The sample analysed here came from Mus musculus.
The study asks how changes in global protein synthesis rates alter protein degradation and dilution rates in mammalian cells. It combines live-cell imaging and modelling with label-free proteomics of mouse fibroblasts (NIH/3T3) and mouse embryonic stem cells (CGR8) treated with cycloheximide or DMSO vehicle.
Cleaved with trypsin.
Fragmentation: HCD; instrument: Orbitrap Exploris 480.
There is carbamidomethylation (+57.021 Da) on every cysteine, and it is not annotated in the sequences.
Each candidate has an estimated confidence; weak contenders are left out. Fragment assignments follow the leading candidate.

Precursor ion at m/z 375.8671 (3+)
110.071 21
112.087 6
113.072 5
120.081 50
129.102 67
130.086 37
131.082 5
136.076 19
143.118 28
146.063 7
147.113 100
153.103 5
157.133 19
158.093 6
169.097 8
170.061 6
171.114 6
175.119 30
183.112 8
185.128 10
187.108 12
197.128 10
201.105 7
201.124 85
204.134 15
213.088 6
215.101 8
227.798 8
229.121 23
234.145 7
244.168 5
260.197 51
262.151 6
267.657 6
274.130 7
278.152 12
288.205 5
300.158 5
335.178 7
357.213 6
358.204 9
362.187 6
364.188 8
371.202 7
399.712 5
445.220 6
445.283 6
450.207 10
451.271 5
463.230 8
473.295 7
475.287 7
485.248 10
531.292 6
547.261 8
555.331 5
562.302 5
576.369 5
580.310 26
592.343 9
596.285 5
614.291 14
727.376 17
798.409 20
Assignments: 147.113 = y1, 129.102 = y1-H2O, 130.086 = y1-NH3, 110.071 = imm. H, 798.409 = y7, 727.376 = y6, 614.291 = y5, 187.108 = a2, 485.248 = y4, 364.188 = y6(2+), 215.101 = b2, 234.145 = y2, 371.202 = y3, 596.285 = y5-H2O, 300.158 = int(DLA), 399.712 = y7(2+)
Match: VDLALENHSK
Reliability: 99%
Also possible: none
Mods: none
Elemental formula: C48H80N14O17
Calculated monoisotopic mass: 1124.5826 Da
Precursor mass error: -2.8 ppm
Bond coverage: 8 of 9
Protein: Ribosome biogenesis protein NOP53 (Nop53, Q8BK35)
Position in protein: 118-127
Species: Mus musculus
Observed mass: 1124.579 Da
Residues the ladder does not order: V1-D2